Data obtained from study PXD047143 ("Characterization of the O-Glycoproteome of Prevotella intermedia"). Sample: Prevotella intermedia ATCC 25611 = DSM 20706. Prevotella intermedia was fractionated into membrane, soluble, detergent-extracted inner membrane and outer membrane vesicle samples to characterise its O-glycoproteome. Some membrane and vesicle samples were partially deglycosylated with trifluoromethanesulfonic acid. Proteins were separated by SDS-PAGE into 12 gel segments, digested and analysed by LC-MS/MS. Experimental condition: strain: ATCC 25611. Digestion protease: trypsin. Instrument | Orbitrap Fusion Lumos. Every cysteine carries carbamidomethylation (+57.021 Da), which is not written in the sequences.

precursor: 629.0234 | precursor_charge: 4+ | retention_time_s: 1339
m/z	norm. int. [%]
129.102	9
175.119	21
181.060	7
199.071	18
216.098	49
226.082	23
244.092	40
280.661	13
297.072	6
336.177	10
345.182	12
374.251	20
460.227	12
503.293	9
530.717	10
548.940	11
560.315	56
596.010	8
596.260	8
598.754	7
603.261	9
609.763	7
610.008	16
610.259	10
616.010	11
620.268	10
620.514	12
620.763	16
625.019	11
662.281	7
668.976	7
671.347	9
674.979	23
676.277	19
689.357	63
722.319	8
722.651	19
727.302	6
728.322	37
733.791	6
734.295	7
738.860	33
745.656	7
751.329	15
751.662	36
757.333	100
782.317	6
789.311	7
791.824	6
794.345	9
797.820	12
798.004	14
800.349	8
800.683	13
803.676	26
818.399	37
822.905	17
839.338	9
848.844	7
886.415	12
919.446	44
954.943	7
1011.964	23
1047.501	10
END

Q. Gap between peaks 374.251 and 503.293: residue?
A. The distance between the peaks is 129.042, which fits the residue mass of glutamate (E), 129.043.

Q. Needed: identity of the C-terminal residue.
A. Arginine, R.

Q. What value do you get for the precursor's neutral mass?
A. By the relation M = (m/z − 1.00728) × 4, M is 2512.064 Da.

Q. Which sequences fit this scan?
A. NESCGGHFREEYQTEEGEAKR 0.99

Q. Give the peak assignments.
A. 757.33 (y19^3); 689.36 (y6); 560.32 (y5); 216.10 (a2); 919.45 (y8); 244.09 (b2); 728.32 (y18^3); 818.40 (y7); 226.08 (b2-H2O); 1011.96 (y17^2); 674.98 (y17^3); 175.12 (y1); 374.25 (y3); 280.66 (y5^2); 800.68 (y20^3 M+1); 797.82 (b13^2); 886.42 (y14^2); 345.18 (y6^2); 460.23 (y8^2); 336.18 (y6-H2O^2); 1047.50 (y9); 503.29 (y4); 671.35 (y6-H2O); 839.34 (b14-H2O^2); 800.35 (y20^3); 954.94 (y15^2); 734.30 (b12^2 M+1); 789.31 (b13-NH3^2); 733.79 (b12^2)

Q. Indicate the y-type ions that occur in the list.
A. y1, y3, y4, y5, y6, y7, y8, y9, y14, y15, y17, y18, y19 and y20.

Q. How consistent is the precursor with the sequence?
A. Since the calculated m/z is 629.0241, the error works out to -1.1 ppm.

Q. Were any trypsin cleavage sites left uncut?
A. After R9 and K20; 2 in total.

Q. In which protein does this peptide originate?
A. succinate dehydrogenase (sdhA, A0A0S3UKA6), residues 598 to 618.